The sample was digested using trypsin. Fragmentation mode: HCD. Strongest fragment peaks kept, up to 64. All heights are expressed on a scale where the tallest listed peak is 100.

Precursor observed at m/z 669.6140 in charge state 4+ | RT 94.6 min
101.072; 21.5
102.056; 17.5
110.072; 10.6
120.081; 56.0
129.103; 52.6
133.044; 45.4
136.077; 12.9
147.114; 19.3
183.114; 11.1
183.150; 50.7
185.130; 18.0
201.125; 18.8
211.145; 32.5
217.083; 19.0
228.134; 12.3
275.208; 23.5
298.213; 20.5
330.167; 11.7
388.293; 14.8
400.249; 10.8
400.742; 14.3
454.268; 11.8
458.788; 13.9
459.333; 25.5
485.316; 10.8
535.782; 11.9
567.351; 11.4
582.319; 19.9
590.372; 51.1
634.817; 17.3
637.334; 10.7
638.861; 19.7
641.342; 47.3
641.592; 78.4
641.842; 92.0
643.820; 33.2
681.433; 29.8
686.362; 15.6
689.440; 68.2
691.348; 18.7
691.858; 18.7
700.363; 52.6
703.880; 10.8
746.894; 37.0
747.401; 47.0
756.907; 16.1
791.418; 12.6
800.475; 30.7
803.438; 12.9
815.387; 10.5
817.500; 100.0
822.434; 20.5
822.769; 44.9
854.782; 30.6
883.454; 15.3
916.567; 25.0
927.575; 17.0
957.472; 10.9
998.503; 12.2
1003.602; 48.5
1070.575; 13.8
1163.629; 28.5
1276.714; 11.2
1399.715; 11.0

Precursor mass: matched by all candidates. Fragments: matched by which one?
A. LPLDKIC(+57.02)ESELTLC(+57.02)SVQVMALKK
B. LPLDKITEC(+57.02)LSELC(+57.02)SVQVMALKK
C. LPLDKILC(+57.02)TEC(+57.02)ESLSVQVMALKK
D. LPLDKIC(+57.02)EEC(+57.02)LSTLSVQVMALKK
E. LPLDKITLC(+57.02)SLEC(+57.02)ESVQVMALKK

Answer: B, LPLDKITEC(+57.02)LSELC(+57.02)SVQVMALKK. b and y ions that find a matching peak: 22 for A, 26 for B, 16 for C, 15 for D and 15 for E.

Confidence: near certain, 99%
Annotated peaks: 147.114 = y1 | 275.208 = y2 | 388.293 = y3 | 459.333 = y4 | 590.372 = y5 | 689.440 = y6 | 817.500 = y7 | 916.567 = y8 | 458.788 = y8^2+ | 1003.602 = y9 | 1163.629 = y10 | 582.319 = y10^2+ | 1276.714 = y11 | 638.861 = y11^2+ | 746.894 = y13^2+ | 803.438 = y14^2+ | 883.454 = y15^2+ | 998.503 = y17^2+ | 822.434 = y21^3+ | 854.782 = y22^3+ | 641.342 = y22^4+ | 211.145 = b2 | 567.351 = b5 | 535.782 = b9^2+ | 1399.715 = b12 | 700.363 = b12^2+ | 756.907 = b13^2+ | 129.103 = y1-18 | 800.475 = y7-17 | 400.742 = y7-17^2+ | 183.150 = a2 | 183.114 = internal-LS-18 | 185.130 = internal-AL | 201.125 = internal-LS | 217.083 = internal-SE | 228.134 = internal-VQ | 330.167 = internal-LSE | 454.268 = internal-PLDK | 101.072 = immonium Q | 102.056 = immonium E | 133.044 = immonium C(cam) | 641.592 = y22^4+ M+1 | 641.842 = y22^4+ M+2 | 747.401 = y13^2+ M+1 | 822.769 = y21^3+ M+1